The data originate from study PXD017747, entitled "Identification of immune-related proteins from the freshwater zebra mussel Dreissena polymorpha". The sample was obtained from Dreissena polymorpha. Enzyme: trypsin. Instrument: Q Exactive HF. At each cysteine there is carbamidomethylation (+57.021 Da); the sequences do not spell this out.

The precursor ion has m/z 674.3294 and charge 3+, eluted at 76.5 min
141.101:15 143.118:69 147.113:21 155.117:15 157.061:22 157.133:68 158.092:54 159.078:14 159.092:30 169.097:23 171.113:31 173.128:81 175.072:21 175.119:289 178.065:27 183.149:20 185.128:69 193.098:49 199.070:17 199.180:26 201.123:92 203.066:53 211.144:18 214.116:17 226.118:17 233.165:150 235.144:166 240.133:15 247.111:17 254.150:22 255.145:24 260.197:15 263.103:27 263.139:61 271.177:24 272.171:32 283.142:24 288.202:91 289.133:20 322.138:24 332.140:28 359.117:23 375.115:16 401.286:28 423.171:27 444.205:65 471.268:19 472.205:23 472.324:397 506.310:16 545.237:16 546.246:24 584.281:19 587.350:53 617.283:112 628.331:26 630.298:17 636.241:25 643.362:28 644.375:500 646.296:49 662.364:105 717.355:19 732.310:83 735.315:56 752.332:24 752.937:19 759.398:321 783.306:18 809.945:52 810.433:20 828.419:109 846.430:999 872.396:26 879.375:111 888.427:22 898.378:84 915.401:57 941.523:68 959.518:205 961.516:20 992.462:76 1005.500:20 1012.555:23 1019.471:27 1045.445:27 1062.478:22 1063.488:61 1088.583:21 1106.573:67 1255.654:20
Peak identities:
175.119 → y1
288.202 → y2
401.286 → y3
472.324 → y4
587.350 → y5
644.375 → y6
759.398 → y7
846.430 → y8
959.518 → y9
1106.573 → y10
263.139 → b2
423.171 → b3
752.332 → b6
915.401 → b7
1062.478 → b8
158.092 → y1-NH3
271.177 → y2-NH3
828.419 → y8-H2O
1088.583 → y10-H2O
735.315 → b6-NH3
898.378 → b7-NH3
1045.445 → b8-NH3
235.144 → a2
157.133 → int(AL-CO)
159.078 → int(TG)
173.128 → int(IS-CO)
175.072 → int(SD-CO)
185.128 → int(AL)
201.123 → int(IS)
203.066 → int(SD)
322.138 → int(TGY)
332.140 → int(CK[Carbamyl])
359.117 → int(DGDA)
375.115 → int(SDGD)
Putative peptide: YVCK[Carbamyl]TGYFISDGDALLR
How sure: probable
Modified residues: carbamylation on K4; Molecular formula: C90H137N23O28S; Calculated monoisotopic mass: 2019.9724 Da; Mass error: -3.0 ppm; Share of listed intensity explained: 68%; Bonds covered: 13 of 16; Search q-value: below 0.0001; Protein match: Sushi, von Willebrand factor type A, EGF and pentraxin domain-containing protein 1 (DPMN_082738, A0A9D3Y9T2); Residues the ladder does not order: Y1-V2, K4-G6